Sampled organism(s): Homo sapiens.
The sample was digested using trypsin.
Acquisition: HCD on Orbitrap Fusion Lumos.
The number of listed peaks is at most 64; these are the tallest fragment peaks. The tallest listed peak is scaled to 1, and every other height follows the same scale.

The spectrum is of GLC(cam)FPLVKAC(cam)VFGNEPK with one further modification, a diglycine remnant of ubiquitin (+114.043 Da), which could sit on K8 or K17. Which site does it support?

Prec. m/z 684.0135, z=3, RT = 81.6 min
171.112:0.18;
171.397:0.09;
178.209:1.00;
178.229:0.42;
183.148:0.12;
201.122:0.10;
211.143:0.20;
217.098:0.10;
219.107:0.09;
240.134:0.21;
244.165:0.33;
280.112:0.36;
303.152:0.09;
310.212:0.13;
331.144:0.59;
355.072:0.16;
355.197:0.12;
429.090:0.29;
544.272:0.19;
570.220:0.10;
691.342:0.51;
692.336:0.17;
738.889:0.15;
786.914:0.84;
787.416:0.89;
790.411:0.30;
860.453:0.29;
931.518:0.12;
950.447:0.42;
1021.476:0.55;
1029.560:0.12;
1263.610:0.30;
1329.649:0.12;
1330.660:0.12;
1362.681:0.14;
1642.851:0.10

So it is K8: GLC(cam)FPLVK(gg)AC(cam)VFGNEPK. Take y6 at 691.342, y8 at 950.447 and y9 at 1021.476: this evidence fits K8 and not K17.

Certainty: almost certain
Peak identities: b7 = 787.416; y13^2 = 786.914; b3 = 331.144; y9 = 1021.476; y6 = 691.342; y8 = 950.447; y2 = 244.165; y7 = 790.411; y10 = 1263.610; y14^2 = 860.453; internal PL = 211.143; y5 = 544.272; b2 = 171.112; y11 = 1362.681; internal PLV = 310.212; internal PL-CO = 183.148; y3-H2O = 355.197; b8 = 1029.560; a3 = 303.152